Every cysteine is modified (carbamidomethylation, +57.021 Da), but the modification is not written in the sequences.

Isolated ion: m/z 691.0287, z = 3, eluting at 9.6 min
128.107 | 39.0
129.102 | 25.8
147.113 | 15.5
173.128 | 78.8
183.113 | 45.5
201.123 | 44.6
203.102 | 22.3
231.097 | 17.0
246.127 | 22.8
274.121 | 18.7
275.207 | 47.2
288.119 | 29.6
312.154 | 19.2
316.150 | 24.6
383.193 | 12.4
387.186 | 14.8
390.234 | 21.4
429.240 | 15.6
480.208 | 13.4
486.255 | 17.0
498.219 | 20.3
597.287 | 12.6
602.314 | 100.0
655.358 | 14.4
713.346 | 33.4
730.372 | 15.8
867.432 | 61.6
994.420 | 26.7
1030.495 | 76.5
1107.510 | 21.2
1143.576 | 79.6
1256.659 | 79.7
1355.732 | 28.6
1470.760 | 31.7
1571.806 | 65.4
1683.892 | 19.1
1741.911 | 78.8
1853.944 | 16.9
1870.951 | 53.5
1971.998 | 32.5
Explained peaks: 129.102 [y1-H2O] | 147.113 [y1] | 173.128 [a2] | 183.113 [b2-H2O] | 201.123 [b2] | 203.102 [internal TE-CO] | 231.097 [internal TE] | 275.207 [y2] | 288.119 [internal TEG] | 312.154 [b3-H2O] | 316.150 [internal TDV] | 387.186 [b4] | 390.234 [y3] | 602.314 [y5] | 713.346 [y6-NH3] | 730.372 [y6] | 867.432 [y7] | 1030.495 [y8] | 1143.576 [y9] | 1256.659 [y10] | 1355.732 [y11] | 1470.760 [y12] | 1571.806 [y13] | 1741.911 [y15] | 1870.951 [y16] | 1971.998 [y17]
Possible identities:
#1 VTEGLTDVILYHQPDDKK | very high
Chemical formula: C92H147N23O31; Monoisotopic mass: 2070.0633 Da; Intensity explained: 81%; Bonds covered: 16 of 17; Stretches of unproven order: P14-D15

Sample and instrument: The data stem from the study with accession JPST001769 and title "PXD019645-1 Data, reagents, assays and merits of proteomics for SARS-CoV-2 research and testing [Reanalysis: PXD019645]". Digestion of the proteins employed trypsin. These spectra were measured on Orbitrap Fusion Lumos.